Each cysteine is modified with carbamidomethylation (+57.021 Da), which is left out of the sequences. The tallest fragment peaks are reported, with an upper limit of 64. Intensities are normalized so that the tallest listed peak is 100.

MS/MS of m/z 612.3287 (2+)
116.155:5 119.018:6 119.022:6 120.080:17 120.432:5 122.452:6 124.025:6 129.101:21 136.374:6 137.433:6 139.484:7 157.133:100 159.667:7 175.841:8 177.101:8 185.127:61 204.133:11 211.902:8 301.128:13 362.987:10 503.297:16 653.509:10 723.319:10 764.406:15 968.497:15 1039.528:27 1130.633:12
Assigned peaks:
y2+ 204.133
y4+ 503.297
y6+ 764.406
y8+ 968.497
y9+ 1039.528
b2+ 185.127
a2+ 157.133
internal NW 301.128
immonium F 120.080
Best match: ALAGFFNWLKG (almost certain, 99%)
Mods: none | Elemental formula: C61H86N14O13 | Theoretical neutral mass: 1222.6499 Da | Mass error: -5.7 ppm | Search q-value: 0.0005 | Source protein: Protein translocase subunit SecE (secE, A5FIK0) | Location: 55-65 | Protein's organism: Flavobacterium johnsoniae | Residues the ladder does not order: A1-L2, G4-F5, F6-N7, W8-L9, K10-G11

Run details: The origin of the sample is Flavobacterium johnsoniae UW101. Recorded for this sample: strain: UW101; material: soluble fraction; extract: SDS-PAGE gel bands, trypsin digest. Cleavage enzyme: trypsin. Mass spectrometer used: Orbitrap Fusion Lumos.